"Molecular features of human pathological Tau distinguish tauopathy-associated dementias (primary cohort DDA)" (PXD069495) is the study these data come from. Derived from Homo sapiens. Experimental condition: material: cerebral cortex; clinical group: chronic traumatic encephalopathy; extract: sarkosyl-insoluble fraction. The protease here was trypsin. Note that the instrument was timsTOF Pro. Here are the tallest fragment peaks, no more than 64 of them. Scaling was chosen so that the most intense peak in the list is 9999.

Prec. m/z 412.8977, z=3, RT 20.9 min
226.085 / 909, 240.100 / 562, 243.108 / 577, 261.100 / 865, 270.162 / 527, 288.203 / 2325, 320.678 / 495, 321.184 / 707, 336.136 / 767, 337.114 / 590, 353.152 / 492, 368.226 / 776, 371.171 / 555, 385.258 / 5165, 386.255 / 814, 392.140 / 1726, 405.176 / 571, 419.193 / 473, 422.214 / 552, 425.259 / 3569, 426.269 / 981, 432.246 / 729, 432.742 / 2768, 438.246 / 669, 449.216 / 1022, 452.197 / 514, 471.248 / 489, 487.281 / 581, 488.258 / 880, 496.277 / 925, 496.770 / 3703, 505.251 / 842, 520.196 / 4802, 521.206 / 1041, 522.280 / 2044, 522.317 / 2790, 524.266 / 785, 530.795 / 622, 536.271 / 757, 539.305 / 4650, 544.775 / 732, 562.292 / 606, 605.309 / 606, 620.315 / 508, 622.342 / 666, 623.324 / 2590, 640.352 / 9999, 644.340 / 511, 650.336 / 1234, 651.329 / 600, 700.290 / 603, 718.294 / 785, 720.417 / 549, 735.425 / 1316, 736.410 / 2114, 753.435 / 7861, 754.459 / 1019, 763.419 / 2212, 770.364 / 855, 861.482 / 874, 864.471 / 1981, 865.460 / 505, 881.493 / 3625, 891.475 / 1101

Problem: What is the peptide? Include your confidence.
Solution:
#1 LNQQLTNHIR, high, 99%

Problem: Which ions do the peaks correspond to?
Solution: internal-NQ at 243.108 | y2 at 288.203 | y5²⁺ at 320.678 | y3 at 425.259 | y7-H2O²⁺ at 432.246 | y8-H2O²⁺ at 496.277 | y8-NH3²⁺ at 496.770 | y4-NH3 at 522.280 | y4 at 539.305 | y5-H2O at 622.342 | y5-NH3 at 623.324 | y5 at 640.352 | y6-H2O at 735.425 | y6-NH3 at 736.410 | y6 at 753.435 | y7-NH3 at 864.471 | y7 at 881.493

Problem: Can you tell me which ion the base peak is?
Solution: At m/z 640.352 the ion is y5, which denotes the last 5 residues (TNHIR), charge 1+.

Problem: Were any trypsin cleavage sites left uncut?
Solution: None were missed.

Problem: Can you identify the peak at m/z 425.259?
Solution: The peak at m/z 425.259 is assigned to y3, which represents the last 3 residues (HIR), charge 1+.

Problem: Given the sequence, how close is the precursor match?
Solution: Calculated m/z 412.8984 implies an error of -1.8 ppm.